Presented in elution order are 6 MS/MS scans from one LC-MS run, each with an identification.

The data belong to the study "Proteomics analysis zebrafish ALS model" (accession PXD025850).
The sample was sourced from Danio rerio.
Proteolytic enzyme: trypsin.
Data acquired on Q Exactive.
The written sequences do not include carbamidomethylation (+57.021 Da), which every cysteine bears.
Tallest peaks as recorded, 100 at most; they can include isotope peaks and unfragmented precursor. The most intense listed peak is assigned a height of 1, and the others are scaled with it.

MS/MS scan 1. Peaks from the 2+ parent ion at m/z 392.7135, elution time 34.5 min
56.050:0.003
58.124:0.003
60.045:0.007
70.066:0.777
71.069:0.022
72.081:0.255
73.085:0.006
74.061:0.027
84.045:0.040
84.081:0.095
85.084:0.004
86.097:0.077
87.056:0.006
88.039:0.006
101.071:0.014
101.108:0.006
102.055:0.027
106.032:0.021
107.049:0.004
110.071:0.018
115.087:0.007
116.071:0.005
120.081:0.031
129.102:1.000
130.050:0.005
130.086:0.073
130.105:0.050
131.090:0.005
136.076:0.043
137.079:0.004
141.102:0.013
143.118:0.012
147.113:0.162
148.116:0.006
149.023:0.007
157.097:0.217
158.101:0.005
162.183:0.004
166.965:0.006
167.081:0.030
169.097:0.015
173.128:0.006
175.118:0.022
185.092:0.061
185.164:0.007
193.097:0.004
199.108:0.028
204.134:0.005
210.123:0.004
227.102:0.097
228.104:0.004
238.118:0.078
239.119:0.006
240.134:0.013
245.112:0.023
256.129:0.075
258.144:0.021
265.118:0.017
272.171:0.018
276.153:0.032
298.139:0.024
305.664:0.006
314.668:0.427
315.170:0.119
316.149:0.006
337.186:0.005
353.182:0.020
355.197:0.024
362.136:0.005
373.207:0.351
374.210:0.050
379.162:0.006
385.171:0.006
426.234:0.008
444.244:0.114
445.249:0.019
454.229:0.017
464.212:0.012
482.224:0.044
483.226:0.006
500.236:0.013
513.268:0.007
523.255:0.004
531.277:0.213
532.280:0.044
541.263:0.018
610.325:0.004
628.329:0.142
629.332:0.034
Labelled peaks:
| m/z | ion |
|---|---|
| 147.113 | y1 +K |
| 276.153 | y2 +E |
| 373.207 | y3 +P |
| 444.244 | y4 +A |
| 531.277 | y5 +S |
| 628.329 | y6 +P |
| 314.668 | y6^2 |
| 157.097 | b2 +GV |
| 130.086 | y1-NH3 |
| 258.144 | y2-H2O |
| 355.197 | y3-H2O |
| 426.234 | y4-H2O |
| 513.268 | y5-H2O |
| 305.664 | y6-H2O^2 |
| 129.102 | a2 |
| 141.102 | int. AP-CO |
| 167.081 | int. PS-H2O |
| 169.097 | int. AP |
| 185.092 | int. PS |
| 199.108 | int. PE-CO |
| 227.102 | int. PE |
| 238.118 | int. PSA-H2O |
| 256.129 | int. PSA |
| 298.139 | int. APE |
| 353.182 | int. PSAP |
| 385.171 | int. SAPE |
| 482.224 | int. PSAPE |
| 60.045 | S immonium |
| 70.066 | P immonium |
| 72.081 | V immonium |
| 84.045 | E-H2O immonium |
| 84.081 | K-NH3 immonium |
| 101.108 | K immonium |
| 102.055 | E immonium |
| 71.069 | P immonium isotope |
| 73.085 | V immonium isotope |
| 85.084 | K-NH3 immonium isotope |
| 130.105 | a2 isotope |
| 131.090 | y1-NH3 isotope |
| 148.116 | y1 isotope |
| 158.101 | b2 isotope |
| 228.104 | int. PE isotope |
| 315.170 | y6^2 isotope |
| 374.210 | y3 isotope |
| 445.249 | y4 isotope |
| 483.226 | int. PSAPE isotope |
| 532.280 | y5 isotope |
| 629.332 | y6 isotope |
Leading candidate: GVPSAPEK
Probability: 99%
Calculated mass: 783.4127 Da | Backbone bonds with an ion: 6 of 7

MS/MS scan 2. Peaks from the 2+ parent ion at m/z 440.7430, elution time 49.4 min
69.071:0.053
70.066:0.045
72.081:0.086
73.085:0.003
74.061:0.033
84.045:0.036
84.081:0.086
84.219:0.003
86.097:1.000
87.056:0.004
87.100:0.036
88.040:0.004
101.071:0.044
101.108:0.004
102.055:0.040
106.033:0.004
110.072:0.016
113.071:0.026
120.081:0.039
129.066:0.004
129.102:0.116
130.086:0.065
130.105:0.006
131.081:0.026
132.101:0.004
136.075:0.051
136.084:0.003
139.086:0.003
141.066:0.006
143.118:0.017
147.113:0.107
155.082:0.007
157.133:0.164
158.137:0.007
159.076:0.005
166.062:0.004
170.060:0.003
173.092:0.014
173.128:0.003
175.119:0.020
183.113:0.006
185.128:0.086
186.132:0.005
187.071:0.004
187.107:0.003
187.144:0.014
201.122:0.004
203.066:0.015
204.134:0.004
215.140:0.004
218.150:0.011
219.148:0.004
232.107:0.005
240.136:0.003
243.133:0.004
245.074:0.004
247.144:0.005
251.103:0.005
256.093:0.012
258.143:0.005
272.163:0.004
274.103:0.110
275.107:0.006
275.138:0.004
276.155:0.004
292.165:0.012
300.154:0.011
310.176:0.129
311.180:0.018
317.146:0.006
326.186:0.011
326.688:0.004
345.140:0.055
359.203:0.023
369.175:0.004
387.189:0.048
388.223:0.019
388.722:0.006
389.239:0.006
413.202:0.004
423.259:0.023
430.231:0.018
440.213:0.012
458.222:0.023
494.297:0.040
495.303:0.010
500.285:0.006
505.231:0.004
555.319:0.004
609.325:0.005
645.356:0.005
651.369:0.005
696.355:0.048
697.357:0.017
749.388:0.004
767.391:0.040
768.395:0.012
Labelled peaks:
| m/z | ion |
|---|---|
| 147.113 | y1 +K |
| 310.176 | y2 +Y |
| 423.259 | y3 +L |
| 494.297 | y4 +A |
| 609.325 | y5 +D |
| 696.355 | y6 +S |
| 767.391 | y7 +A |
| 185.128 | b2 +IA |
| 272.163 | b3 +S |
| 387.189 | b4 +D |
| 458.222 | b5 +A |
| 129.102 | y1-H2O |
| 130.086 | y1-NH3 |
| 292.165 | y2-H2O |
| 749.388 | y7-H2O |
| 369.175 | b4-H2O |
| 157.133 | a2 |
| 430.231 | a5 |
| 131.081 | int. AS-CO |
| 141.066 | int. AS-H2O |
| 159.076 | int. AS |
| 187.071 | int. DA |
| 203.066 | int. SD |
| 256.093 | int. ASD-H2O |
| 274.103 | int. ASD |
| 300.154 | int. DAL |
| 345.140 | int. ASDA |
| 84.081 | K-NH3 immonium |
| 86.097 | L/I immonium |
| 88.040 | D immonium |
| 101.108 | K immonium |
| 136.075 | Y immonium |
| 87.100 | L/I immonium isotope |
| 130.105 | y1-H2O isotope |
| 158.137 | a2 isotope |
| 186.132 | b2 isotope |
| 275.107 | int. ASD isotope |
| 311.180 | y2 isotope |
| 495.303 | y4 isotope |
| 697.357 | y6 isotope |
| 768.395 | y7 isotope |
Leading candidate: IASDALYK
Probability: 99%
Calculated mass: 879.4702 Da | Backbone bonds with an ion: 7 of 7

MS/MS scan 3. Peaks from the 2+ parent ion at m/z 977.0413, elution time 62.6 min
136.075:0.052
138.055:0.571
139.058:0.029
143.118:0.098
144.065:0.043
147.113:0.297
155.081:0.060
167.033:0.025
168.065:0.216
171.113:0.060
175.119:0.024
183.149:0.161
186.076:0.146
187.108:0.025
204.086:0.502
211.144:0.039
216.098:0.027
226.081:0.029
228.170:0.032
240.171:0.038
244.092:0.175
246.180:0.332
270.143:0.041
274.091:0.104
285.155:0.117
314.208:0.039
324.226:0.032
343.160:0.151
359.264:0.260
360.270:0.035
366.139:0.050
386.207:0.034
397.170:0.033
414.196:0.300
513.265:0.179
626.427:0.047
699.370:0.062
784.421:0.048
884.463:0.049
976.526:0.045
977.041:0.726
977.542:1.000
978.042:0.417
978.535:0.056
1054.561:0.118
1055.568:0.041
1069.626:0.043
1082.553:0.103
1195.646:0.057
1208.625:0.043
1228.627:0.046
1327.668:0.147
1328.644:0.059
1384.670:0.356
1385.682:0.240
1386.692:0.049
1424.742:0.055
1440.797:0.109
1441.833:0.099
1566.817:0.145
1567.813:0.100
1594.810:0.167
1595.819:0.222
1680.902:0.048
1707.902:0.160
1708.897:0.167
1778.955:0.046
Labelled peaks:
| m/z | ion |
|---|---|
| 147.113 | y1 +K |
| 246.180 | y2 +V |
| 359.264 | y3 +I |
| 626.427 | y6 +GPI |
| 1069.626 | y11 |
| 1440.797 | y15 |
| 171.113 | b2 +AV |
| 285.155 | b3 +N |
| 414.196 | b4 +E |
| 513.265 | b5 +V |
| 884.463 | b9 |
| 1327.668 | b14 |
| 1384.670 | b15 +G |
| 1594.810 | b17 +PI |
| 1707.902 | b18 +I |
| 228.170 | y2-H2O |
| 397.170 | b4-NH3 |
| 143.118 | a2 |
| 1566.817 | a17 |
| 977.041 | p^2 |
| 155.081 | int. GP |
| 183.149 | int. PI-CO |
| 211.144 | int. PI |
| 216.098 | int. GAS |
| 226.081 | int. NE-H2O |
| 244.092 | int. NE |
| 324.226 | int. PII |
| 343.160 | int. VNE |
| 360.270 | y3 isotope |
| 977.542 | p^2 isotope |
| 978.042 | p^2 2nd isotope |
| 978.535 | p^2 3rd isotope |
| 1385.682 | b15 isotope |
| 1386.692 | b15 2nd isotope |
| 1567.813 | a17 isotope |
| 1595.819 | b17 isotope |
| 1708.897 | b18 isotope |
Leading candidate: AVNEVGASRPSSTAGPIIVK
Probability: 99%
Calculated mass: 1952.0691 Da | Backbone bonds with an ion: 10 of 19

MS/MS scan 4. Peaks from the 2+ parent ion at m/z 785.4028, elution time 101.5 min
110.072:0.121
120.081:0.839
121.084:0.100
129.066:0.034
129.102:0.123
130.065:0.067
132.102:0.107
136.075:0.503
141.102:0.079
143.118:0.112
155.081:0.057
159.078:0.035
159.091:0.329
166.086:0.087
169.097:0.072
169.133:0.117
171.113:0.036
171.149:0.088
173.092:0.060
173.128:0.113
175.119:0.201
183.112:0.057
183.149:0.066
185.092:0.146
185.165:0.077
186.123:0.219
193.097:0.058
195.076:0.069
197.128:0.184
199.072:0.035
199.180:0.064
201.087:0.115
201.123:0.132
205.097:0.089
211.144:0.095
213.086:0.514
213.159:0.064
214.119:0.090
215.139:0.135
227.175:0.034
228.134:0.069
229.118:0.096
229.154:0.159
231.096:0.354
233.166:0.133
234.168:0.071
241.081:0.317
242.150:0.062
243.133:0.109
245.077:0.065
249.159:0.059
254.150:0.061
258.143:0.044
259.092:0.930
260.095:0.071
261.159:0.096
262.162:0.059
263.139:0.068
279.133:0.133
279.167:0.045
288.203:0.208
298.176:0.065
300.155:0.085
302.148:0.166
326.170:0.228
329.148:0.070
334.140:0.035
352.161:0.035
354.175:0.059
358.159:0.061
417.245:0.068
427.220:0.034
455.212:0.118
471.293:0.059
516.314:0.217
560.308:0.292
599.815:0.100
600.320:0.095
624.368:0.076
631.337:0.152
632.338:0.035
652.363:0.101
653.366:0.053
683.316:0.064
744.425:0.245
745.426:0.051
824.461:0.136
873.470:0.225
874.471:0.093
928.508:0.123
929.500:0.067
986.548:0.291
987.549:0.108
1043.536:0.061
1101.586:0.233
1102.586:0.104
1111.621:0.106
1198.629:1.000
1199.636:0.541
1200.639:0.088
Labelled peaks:
| m/z | ion |
|---|---|
| 175.119 | y1 +R |
| 288.203 | y2 +L |
| 417.245 | y3 +E |
| 516.314 | y4 +V |
| 631.337 | y5 +D |
| 744.425 | y6 +L |
| 873.470 | y7 +E |
| 986.548 | y8 +L |
| 1101.586 | y9 +D |
| 1198.629 | y10 +P |
| 599.815 | y10^2 |
| 259.092 | b2 +EE |
| 241.081 | b2-H2O |
| 231.096 | a2 |
| 326.170 | int. IPD |
| 358.159 | int. DLE |
| 455.212 | int. EIPD |
| 260.095 | b2 isotope |
| 600.320 | y10^2 isotope |
| 632.338 | y5 isotope |
| 745.426 | y6 isotope |
| 874.471 | y7 isotope |
| 987.549 | y8 isotope |
| 1102.586 | y9 isotope |
| 1199.636 | y10 isotope |
| 1200.639 | y10 2nd isotope |
Leading candidate: EEIPDLELDVELR
Probability: 99%
Calculated mass: 1568.7934 Da | Backbone bonds with an ion: 11 of 12

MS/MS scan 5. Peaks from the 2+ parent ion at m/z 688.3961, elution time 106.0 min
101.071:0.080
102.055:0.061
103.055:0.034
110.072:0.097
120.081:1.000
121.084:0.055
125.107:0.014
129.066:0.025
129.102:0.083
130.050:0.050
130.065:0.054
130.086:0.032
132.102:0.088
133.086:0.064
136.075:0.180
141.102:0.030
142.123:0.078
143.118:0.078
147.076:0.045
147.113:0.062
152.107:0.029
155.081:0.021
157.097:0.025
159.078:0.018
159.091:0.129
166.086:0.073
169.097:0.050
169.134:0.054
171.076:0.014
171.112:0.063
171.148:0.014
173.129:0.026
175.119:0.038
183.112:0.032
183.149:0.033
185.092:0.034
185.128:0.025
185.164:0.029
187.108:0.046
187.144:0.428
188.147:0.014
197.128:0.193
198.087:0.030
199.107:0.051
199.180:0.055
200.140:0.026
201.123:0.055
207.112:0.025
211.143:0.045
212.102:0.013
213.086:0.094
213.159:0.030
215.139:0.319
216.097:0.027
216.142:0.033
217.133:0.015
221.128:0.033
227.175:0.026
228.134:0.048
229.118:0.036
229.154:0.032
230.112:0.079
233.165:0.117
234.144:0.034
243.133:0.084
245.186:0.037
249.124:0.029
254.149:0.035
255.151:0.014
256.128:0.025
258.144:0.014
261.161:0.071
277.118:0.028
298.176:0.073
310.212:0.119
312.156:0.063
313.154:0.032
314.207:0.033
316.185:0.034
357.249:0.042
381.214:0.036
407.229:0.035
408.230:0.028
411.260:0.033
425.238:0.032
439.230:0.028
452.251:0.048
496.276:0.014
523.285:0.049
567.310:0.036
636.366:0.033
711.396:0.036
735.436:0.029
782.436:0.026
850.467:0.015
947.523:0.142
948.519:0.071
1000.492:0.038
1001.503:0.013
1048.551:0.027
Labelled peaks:
| m/z | ion |
|---|---|
| 147.113 | y1 +K |
| 234.144 | y2 +S |
| 381.214 | y3 +F |
| 452.251 | y4 +A |
| 523.285 | y5 +A |
| 636.366 | y6 +I |
| 735.436 | y7 +V |
| 850.467 | y8 +D |
| 947.523 | y9 +P |
| 1048.551 | y10 +T |
| 215.139 | b2 +LT |
| 129.102 | y1-H2O |
| 130.086 | y1-NH3 |
| 197.128 | b2-H2O |
| 310.212 | b3-H2O |
| 411.260 | b4-H2O |
| 187.144 | a2 |
| 171.112 | int. TP-CO |
| 185.092 | int. PD-CO |
| 185.128 | int. IA |
| 185.164 | int. VI-CO |
| 199.107 | int. TP |
| 213.086 | int. PD |
| 213.159 | int. VI |
| 298.176 | int. TLT-H2O |
| 312.156 | int. PDV |
| 316.185 | int. TLT |
| 425.238 | int. PDVI |
| 496.276 | int. PDVIA |
| 567.310 | int. PDVIAA |
| 120.081 | F immonium |
| 121.084 | F immonium isotope |
| 188.147 | a2 isotope |
| 216.142 | b2 isotope |
| 948.519 | y9 isotope |
Leading candidate: LTLTPDVIAAFSK
Probability: 99%
Calculated mass: 1374.7759 Da | Backbone bonds with an ion: 11 of 12

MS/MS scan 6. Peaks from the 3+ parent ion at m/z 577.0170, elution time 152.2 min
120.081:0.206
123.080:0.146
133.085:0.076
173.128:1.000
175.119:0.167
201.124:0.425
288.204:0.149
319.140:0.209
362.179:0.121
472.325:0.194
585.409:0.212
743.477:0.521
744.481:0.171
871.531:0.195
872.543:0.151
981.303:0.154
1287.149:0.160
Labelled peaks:
| m/z | ion |
|---|---|
| 175.119 | y1 +R |
| 288.204 | y2 +I |
| 472.325 | y4 +AI |
| 585.409 | y5 +L |
| 743.477 | y7 +SA |
| 871.531 | y8 +Q |
| 201.124 | b2 +SI |
| 173.128 | a2 |
| 319.140 | int. FGN |
| 120.081 | F immonium |
| 744.481 | y7 isotope |
Leading candidate: SIIFGNILQSALAIIR
Probability: 90%
Calculated mass: 1728.0298 Da | Backbone bonds with an ion: 7 of 15